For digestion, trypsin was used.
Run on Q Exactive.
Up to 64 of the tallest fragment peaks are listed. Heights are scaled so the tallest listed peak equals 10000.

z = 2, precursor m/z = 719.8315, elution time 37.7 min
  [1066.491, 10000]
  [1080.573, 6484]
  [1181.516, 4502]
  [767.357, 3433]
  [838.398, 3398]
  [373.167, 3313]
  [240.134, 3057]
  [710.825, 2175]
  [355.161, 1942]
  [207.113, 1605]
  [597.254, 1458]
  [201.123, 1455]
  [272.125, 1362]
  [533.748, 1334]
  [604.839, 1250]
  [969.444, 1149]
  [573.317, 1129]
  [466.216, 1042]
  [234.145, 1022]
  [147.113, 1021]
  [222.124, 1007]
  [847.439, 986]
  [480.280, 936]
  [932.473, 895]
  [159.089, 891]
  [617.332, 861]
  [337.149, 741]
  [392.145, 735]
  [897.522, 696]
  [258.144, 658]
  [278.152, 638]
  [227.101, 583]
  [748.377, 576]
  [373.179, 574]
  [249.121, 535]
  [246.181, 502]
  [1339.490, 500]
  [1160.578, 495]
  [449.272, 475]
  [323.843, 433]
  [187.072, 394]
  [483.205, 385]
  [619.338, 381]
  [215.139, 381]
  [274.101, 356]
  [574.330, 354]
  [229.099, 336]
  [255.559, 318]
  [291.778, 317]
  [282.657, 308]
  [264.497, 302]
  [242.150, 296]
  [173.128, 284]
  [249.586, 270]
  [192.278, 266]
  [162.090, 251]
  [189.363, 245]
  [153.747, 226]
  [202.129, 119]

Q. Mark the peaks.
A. 147.113 is y1 +K, 278.152 is y2 +M, 466.216 is y4 +GM, 597.254 is y5 +M, 767.357 is y7 +GI, 838.398 is y8 +A, 969.444 is y9 +M, 1066.491 is y10 +P, 533.748 is y10^2, 1181.516 is y11 +D, 258.144 is b2 +EK, 373.167 is b3 +D, 240.134 is b2-H2O, 355.161 is b3-H2O, 710.825 is parent-H2O^2, 229.099 is int. PM, 242.150 is int. AGI

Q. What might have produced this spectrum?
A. EKDPMAGIMGMMK (99%)